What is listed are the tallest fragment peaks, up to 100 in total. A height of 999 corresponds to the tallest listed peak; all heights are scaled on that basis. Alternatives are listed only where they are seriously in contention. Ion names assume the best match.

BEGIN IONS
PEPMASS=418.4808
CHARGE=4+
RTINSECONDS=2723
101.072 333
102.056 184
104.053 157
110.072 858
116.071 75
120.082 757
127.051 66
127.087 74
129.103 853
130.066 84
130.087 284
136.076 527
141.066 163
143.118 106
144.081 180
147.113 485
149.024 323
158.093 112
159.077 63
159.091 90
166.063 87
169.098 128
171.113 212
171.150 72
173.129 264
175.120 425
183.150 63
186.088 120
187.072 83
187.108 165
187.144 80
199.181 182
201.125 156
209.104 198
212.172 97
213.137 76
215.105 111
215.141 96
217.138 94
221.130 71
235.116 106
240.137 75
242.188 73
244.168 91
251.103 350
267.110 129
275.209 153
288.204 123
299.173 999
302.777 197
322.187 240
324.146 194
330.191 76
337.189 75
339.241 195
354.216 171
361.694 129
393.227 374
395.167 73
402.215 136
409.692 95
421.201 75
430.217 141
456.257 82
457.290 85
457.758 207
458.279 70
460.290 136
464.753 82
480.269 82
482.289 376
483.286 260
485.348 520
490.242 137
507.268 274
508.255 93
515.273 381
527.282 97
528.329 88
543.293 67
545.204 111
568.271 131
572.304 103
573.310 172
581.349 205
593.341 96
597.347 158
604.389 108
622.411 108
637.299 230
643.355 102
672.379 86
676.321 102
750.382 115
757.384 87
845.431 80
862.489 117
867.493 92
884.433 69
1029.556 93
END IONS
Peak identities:
147.113,y1
275.209,y2
485.348,y4
622.411,y5
457.758,y7(2+)
1029.556,y8
515.273,y8(2+)
171.113,b2
299.173,b3
430.217,b4
543.293,b5
757.384,b7
129.103,y1-18
130.087,y1-17
143.118,a2
339.241,internal PLK
545.204,internal DYEH
101.072,imm(Q)
102.056,imm(E)
104.053,imm(M)
110.072,imm(H)
136.076,imm(Y)
Ranked matches:
1. LGQMIVDYEHPLKK [99%]
Mods: none; Monoisotopic mass: 1669.8862 Da; Precursor error: +4.7 ppm; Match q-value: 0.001; Residues the ladder does not order: L1-G2, Y8-E9, P11-L12

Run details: The study's record names Mus musculus and Rattus norvegicus. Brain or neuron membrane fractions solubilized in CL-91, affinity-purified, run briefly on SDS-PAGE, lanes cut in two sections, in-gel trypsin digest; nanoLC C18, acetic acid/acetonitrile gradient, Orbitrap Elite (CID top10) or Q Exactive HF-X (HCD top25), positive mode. For digestion, trypsin was used. Fragmentation used: HCD.